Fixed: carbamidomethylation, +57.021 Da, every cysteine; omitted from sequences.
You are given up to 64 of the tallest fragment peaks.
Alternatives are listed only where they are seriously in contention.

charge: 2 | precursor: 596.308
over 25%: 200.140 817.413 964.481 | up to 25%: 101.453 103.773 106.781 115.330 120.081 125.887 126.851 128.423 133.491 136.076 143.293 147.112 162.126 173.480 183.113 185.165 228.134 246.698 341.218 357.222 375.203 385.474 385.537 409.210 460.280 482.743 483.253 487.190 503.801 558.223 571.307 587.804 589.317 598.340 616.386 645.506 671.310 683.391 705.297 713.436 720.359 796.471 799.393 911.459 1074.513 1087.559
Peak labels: imm(F) = 120.081, y1 = 147.112, a2 = 200.140, b2 = 228.134, b3 = 375.203, y7^2+ = 409.210, y4 = 460.280, y8^2+ = 482.743, int PMEEA = 558.223, y5-H2O = 571.307, y5 = 589.317, int PMEEAI = 671.310, y6 = 720.359, y7 = 817.413, y8 = 964.481
Best match: NLFPMEEAIK (99%)
Modifications: none
Explained intensity: 66%
Protein's organism: Schizosaccharomyces japonicus

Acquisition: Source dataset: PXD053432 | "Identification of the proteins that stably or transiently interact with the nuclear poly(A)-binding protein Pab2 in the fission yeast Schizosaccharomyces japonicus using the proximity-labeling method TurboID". Sample from Schizosaccharomyces japonicus. Sample details: material: vegetative cells; genotype: parental strain (untagged); treatment: no bait (parental control); extract: streptavidin enrichment of biotinylated proteins. Digestion enzyme: trypsin. Precursors were fragmented using HCD; instrument: Orbitrap Fusion.